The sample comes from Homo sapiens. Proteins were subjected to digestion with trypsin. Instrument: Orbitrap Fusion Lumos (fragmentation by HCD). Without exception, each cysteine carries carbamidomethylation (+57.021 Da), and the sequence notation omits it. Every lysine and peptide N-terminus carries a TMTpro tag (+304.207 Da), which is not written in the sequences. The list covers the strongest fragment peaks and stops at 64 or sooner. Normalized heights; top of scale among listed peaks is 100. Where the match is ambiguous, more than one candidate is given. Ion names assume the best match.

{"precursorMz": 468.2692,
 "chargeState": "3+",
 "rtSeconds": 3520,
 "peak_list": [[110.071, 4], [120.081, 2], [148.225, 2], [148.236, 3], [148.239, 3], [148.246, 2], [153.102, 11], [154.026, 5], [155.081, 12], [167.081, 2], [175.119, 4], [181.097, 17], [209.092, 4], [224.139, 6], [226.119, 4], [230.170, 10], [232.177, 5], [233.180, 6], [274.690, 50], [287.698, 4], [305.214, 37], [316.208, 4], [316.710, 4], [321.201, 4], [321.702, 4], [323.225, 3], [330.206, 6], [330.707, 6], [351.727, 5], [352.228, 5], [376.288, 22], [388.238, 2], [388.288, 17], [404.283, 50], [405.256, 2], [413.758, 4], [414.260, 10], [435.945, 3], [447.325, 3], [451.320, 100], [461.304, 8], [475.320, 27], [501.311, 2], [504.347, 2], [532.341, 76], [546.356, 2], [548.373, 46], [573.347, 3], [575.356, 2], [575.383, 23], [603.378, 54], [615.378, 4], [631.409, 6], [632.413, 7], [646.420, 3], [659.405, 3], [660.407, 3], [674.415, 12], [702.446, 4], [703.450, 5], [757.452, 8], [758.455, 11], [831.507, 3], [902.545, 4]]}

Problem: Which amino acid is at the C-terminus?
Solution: K, that is, lysine.

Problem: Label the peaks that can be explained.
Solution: 451.320 y1 +K, 548.373 y2 +P, 274.690 y2 2+, 404.283 b1 +V, 475.320 b2 +A, 532.341 b3 +G, 603.378 b4 +A, 674.415 b5 +A, 631.409 y3-H3PO4, 316.208 y3-H3PO4 2+, 702.446 y4-H3PO4, 351.727 y4-H3PO4 2+, 757.452 b6-H3PO4, 376.288 a1, 447.325 a2, 504.347 a3, 575.383 a4, 646.420 a5, 305.214 intact tag

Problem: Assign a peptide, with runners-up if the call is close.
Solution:
1. VAGAAT[+79.9663]PK 99%

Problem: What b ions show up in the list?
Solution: b1, b2, b3, b4 and b5.

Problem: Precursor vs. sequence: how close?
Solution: -1.5 ppm, based on a calculated m/z of 468.2699.

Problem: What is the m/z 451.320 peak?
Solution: At m/z 451.320: y1, corresponding to the last residue (K), charge 1+.

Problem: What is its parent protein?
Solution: Histone H1.3 (H1-3, P16402), residues 142 to 149.